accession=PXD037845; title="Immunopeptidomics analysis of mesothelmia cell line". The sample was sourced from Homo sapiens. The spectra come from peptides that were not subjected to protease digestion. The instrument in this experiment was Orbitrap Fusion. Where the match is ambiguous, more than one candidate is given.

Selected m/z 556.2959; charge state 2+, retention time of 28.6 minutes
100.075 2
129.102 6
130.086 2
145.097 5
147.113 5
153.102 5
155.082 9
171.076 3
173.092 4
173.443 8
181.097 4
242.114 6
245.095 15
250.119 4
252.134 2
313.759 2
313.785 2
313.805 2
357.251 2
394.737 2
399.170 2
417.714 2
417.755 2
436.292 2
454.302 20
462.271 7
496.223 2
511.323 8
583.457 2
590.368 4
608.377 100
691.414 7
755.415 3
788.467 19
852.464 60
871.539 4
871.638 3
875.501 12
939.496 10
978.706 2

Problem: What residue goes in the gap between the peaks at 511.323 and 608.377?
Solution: The difference is 97.054, which corresponds to proline (P), residue mass 97.053.

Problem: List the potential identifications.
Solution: ATSPM[+15.9949]PGPPLK
Probability: 0.99

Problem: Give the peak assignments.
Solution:
- y6, 608.377
- y8, 852.464
- y4, 454.302
- y8-CH4SO, 788.467
- internal PM[+15.9949], 245.095
- y9-CH4SO, 875.501
- y9, 939.496
- b2-H2O, 155.082
- y5, 511.323
- internal PGPPL, 462.271
- y7-CH4SO, 691.414
- b3-H2O, 242.114
- y1-H2O, 129.102
- y1, 147.113
- a2, 145.097
- b2, 173.092
- y7, 755.415
- y3, 357.251
- y1-NH3, 130.086
- y4-H2O, 436.292
- internal PM[+15.9949]PGP, 496.223
- internal PM[+15.9949]PG, 399.170
- internal PGP, 252.134